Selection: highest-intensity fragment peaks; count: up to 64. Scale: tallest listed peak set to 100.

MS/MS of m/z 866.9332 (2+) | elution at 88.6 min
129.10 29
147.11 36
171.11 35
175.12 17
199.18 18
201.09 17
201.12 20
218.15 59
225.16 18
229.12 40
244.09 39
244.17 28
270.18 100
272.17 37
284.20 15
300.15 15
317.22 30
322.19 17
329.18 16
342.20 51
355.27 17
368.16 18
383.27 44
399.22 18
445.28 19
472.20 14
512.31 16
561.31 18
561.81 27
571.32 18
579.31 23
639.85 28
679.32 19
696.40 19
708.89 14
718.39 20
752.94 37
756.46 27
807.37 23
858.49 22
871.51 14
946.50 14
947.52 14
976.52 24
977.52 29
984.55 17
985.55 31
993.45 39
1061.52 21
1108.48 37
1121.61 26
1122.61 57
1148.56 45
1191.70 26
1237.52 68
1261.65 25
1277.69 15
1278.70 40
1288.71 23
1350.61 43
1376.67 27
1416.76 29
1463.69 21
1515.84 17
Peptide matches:
1. GLVLIEDWQNNEFR 0.99
Molecular formula: C78H117N21O24 | Backbone bonds with an ion: 10 of 13 | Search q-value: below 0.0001 | Source protein: histidine kinase (Pden_4128, A1B9J8) | Protein positions: 237-250 | Taxon: Paracoccus denitrificans | Residues whose order the peaks leave open: G1-L2, N10-E12
Marked peaks: 171.11 b2, 175.12 y1, 270.18 b3, 322.19 y2, 355.27 a4, 383.27 b4, 679.32 y5, 807.37 y6, 993.45 y7, 1108.48 y8, 1237.52 y9, 1350.61 y10, 1463.69 y11
Likely interfering peptide: AGDIDLSDDIFGLEPR (2+, m/z 866.92): 244.09 b3, 272.17 y2, 472.20 b5, 571.32 y5, 718.39 y6, 946.50 y8, 1061.52 y9, 1148.56 y10, 1261.65 y11, 1376.67 y12

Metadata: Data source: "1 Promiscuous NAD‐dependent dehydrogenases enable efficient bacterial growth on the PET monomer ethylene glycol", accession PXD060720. The sample was sourced from Paracoccus denitrificans SD1. Sample conditions: material: cells. Proteins were proteolysed with trypsin. Setup: Orbitrap Exploris 480, HCD.